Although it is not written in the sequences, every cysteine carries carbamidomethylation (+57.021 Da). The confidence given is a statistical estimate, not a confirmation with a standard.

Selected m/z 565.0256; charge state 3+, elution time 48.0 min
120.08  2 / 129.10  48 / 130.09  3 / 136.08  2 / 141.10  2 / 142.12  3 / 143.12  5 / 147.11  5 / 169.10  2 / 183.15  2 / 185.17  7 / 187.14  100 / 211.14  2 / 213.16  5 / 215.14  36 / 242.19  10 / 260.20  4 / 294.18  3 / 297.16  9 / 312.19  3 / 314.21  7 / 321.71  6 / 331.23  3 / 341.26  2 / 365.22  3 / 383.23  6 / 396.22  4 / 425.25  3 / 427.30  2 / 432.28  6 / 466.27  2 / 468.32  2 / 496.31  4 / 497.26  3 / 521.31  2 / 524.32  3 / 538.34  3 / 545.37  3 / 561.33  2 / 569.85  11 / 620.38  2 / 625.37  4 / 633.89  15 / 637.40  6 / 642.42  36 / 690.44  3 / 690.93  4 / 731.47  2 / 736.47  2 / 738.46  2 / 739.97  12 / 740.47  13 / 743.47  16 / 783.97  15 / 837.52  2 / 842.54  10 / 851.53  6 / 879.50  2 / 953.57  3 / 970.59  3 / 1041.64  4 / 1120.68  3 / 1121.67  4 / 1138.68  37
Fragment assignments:
129.10	y(1)-H2O
130.09	y(1)-NH3
141.10	PA-CO internal
147.11	y(1)
169.10	PA internal
183.15	PL-CO internal
185.17	LV-CO internal
187.14	a(2)
211.14	PL internal
213.16	LV internal
215.14	b(2)
242.19	y(2)-H2O
260.20	y(2)
294.18	TPL-H2O internal
297.16	PAQ internal
312.19	TPL internal
314.21	b(3)
321.71	y(6)²⁺
331.23	y(3)
341.26	VLK internal
383.23	PLTA internal
396.22	PAQV internal
425.25	KPAQ internal
427.30	b(4)
432.28	y(4)
496.31	PLTAL internal
545.37	y(5)
561.33	y(11)-NH3²⁺
569.85	y(11)²⁺
633.89	y(12)²⁺
642.42	y(6)
690.44	y(13)²⁺
690.93	y(13)²⁺ iso1
739.97	y(14)²⁺
740.47	y(14)²⁺ iso1
743.47	y(7)
842.54	y(8)
851.53	b(8)
953.57	y(9)-NH3
970.59	y(9)
1041.64	y(10)
1120.68	y(11)-H2O
1121.67	y(11)-H2O iso1
1138.68	y(11)
Proposed peptide: TLVLKPAQVTPLTALK (99%)
PTMs: none; Formula: C79H141N19O21; Monoisotopic mass: 1692.0549 Da; From protein: Mitochondrial 10-formyltetrahydrofolate dehydrogenase (ALDH1L2, Q3SY69); Position in protein: 614-629; Neutral mass: 1692.055 Da

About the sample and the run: The sample was prepared from Homo sapiens. Fragmentation mode: HCD.